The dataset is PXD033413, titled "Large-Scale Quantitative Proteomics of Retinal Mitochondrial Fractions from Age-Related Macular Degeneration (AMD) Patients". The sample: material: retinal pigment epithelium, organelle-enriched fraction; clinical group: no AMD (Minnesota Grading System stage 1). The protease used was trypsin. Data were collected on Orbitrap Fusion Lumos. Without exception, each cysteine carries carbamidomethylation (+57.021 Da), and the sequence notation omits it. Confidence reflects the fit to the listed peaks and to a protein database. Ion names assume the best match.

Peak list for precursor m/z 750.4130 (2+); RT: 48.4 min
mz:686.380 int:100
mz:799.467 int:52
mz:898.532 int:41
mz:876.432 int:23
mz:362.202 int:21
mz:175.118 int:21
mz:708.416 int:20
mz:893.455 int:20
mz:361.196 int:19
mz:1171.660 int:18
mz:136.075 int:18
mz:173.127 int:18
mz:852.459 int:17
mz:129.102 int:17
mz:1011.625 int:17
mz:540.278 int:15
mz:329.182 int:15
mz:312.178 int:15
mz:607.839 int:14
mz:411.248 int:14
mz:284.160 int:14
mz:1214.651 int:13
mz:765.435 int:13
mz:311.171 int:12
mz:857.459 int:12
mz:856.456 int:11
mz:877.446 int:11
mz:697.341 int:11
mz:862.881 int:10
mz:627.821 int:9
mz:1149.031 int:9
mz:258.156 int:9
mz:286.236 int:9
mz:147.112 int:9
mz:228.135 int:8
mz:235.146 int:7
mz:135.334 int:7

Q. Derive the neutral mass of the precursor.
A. Computed: 1498.811 Da. Method: (m/z − 1.00728) × 2.

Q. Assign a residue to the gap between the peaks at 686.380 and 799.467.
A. Gap 113.087: leucine or isoleucine (L/I), residue mass 113.084.

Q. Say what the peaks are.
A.
m/z 147.11: y1 +K
m/z 686.38: y6
m/z 799.47: y7 +L
m/z 898.53: y8 +V
m/z 1011.63: y9 +I
m/z 1171.66: y10 +C
m/z 228.14: b3 +AGV
m/z 329.18: b4 +T
m/z 129.10: y1-18
m/z 311.17: b4-18
m/z 540.28: PAENK internal

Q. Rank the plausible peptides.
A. AGVTCIVLPAENKK
Confidence in the match: high

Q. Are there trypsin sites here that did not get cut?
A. missed=1; after K13.